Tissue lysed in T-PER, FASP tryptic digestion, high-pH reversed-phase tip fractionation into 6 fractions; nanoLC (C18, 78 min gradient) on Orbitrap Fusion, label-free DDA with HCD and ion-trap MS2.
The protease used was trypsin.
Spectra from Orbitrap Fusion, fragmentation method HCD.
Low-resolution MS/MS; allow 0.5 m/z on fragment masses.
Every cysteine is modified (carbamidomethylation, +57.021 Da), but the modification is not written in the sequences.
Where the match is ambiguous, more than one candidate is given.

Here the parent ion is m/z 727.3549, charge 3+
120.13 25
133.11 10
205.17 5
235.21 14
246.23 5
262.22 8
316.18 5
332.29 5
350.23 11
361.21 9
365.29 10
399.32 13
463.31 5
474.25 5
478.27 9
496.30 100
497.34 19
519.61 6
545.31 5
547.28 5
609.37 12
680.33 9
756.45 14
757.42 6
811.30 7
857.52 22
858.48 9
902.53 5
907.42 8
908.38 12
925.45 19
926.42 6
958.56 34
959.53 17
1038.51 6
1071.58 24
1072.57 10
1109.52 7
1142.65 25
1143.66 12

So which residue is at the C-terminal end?
The residue is lysine (K).

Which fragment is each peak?
262.22: y2 +DK; 399.32: y3 +H; 496.30: y4 +P; 609.37: y5 +I; 756.45: y6 +F; 857.52: y7 +T; 958.56: y8 +T; 1071.58: y9 +L; 1142.65: y10 +A; 205.17: b2 +FG; 365.29: b3 +C; 680.33: b6 +TVD; 811.30: b7 +M; 925.45: b8 +N; 463.31: b8++; 1038.51: b9 +I; 1109.52: b10 +A; 478.27: y4-H2O; 547.28: b5-H2O; 907.42: b8-H2O; 908.38: b8-NH3 or y16++; 120.13: immonium F; 497.34: y4 isotope; 757.42: y6 isotope; 858.48: y7 isotope; 926.42: b8 isotope; 959.53: y8 isotope; 1072.57: y9 isotope; 1143.66: y10 isotope

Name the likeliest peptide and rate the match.
#1 FGCTVDMNIALTTFIPHDK | 99%